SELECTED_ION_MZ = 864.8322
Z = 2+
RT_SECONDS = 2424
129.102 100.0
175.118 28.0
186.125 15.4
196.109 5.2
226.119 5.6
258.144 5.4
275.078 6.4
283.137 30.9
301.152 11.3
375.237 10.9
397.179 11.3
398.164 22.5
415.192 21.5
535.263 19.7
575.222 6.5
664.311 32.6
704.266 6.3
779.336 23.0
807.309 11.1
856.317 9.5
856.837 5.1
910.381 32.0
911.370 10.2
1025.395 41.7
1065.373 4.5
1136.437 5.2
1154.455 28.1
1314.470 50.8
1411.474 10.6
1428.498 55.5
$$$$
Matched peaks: 175.118: y1 +R, 375.237: y3 +SI, 535.263: y4 +C(+57.02), 664.311: y5 +E, 779.336: y6 +D, 910.381: y7 +M, 1025.395: y8 +D, 1154.455: y9 +E, 1314.470: y10 +C(+57.02), 1428.498: y11 +N, 807.309: y13++ +GK, 301.152: b3 +DGK, 415.192: b4 +N, 575.222: b5 +C(+57.02), 704.266: b6 +E, 1065.373: b9 +DMD, 1136.437: y9-H2O, 1411.474: y11-NH3, 283.137: b3-H2O, 397.179: b4-H2O, 398.164: b4-NH3, 856.317: p-NH3++, 186.125: int(GK), 275.078: int(NC(+57.02))
Proposed sequence: DGKNC(+57.02)EDMDEC(+57.02)SIR
Assignment confidence: 99%
Mods: carbamidomethylation on C5 and carbamidomethylation on C11
Bonds covered: 11 of 13
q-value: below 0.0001
From protein: Fibrillin-1 (Fbn1, A6HPX0)

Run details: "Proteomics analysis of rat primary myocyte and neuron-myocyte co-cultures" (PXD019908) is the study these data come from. The sample derives from Rattus norvegicus. Proteins were proteolysed with trypsin. Instrument = Q Exactive.